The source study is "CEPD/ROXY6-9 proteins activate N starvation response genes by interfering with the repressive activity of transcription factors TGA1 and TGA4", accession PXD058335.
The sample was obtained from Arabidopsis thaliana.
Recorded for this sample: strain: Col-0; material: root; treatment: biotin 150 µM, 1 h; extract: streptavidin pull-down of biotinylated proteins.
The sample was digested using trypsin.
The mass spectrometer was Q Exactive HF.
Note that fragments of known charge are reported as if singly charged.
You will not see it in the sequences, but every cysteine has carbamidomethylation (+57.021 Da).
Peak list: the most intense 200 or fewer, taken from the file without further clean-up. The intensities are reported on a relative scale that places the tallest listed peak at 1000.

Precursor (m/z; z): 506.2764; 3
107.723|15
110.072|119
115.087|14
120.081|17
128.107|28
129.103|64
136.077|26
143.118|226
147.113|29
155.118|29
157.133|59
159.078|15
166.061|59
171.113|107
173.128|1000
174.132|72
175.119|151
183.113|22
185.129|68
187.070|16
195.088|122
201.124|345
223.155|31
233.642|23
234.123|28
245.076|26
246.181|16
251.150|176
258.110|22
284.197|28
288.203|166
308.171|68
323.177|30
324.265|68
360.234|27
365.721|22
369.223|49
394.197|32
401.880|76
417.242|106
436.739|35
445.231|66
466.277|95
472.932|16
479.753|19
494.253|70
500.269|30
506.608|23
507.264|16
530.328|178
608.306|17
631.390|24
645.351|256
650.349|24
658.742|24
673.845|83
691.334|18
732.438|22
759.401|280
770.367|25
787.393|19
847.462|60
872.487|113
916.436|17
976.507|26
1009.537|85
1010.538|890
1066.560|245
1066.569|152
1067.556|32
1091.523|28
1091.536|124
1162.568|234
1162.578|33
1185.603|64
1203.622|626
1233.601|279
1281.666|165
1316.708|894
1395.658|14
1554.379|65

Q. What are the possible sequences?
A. TVLHGHINDIELR
Posterior probability: 0.90

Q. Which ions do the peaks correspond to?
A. {"173.128": "a2", "1316.708": "y11", "1203.622": "y10", "201.124": "b2", "759.401": "y6", "645.351": "b6", "1066.560": "y9", "530.328": "y4", "251.150": "LH internal", "288.203": "y2", "175.119": "y1", "195.088": "HG internal", "110.072": "imm H", "417.242": "y3", "1009.537": "y8", "401.880": "y10 3+", "174.132": "a2 iso1", "494.253": "b9 2+", "308.171": "LHG internal", "445.231": "LHGH internal", "1185.603": "y10-H2O", "436.739": "b8 2+", "1067.556": "y9 iso1", "223.155": "LH-CO internal", "500.269": "precursor-H2O 3+", "323.177": "b6 2+", "650.349": "y11-NH3 2+", "183.113": "b2-H2O"}